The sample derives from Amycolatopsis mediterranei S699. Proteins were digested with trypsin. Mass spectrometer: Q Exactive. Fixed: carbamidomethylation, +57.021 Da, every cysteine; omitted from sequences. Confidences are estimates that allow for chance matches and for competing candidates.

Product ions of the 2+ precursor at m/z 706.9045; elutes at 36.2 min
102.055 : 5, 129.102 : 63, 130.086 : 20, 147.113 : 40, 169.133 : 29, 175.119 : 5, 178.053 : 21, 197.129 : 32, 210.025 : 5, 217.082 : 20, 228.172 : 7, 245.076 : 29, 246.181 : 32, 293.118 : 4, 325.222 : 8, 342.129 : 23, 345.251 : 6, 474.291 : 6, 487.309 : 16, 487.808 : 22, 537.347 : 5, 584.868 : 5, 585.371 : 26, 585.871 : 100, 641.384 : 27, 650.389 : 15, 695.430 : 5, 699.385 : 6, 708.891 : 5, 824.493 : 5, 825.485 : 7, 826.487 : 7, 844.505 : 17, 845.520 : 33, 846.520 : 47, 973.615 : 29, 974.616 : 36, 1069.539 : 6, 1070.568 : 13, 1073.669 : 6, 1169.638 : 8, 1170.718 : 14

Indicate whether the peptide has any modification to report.
No, none to report.

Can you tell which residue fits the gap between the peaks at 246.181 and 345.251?
gap=99.070; residue=valine (V); residue mass=99.068

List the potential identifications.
{"DEPVKGTVIEVVK": "99%"}

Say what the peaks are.
102.055  imm. E
129.102  y1-18
130.086  y1-17
147.113  y1
217.082  a2
228.172  y2-18
245.076  b2
246.181  y2
325.222  int(PVK)
342.129  b3
345.251  y3
474.291  y4
584.868  y11(2+)
844.505  y8

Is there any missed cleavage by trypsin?
Yes, 1; the enzyme did not cut after K5.

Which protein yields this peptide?
Small ribosomal subunit protein bS1 (rpsA, A0A9R0UBF5), residues 130 to 142.

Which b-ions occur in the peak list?
b2 and b3.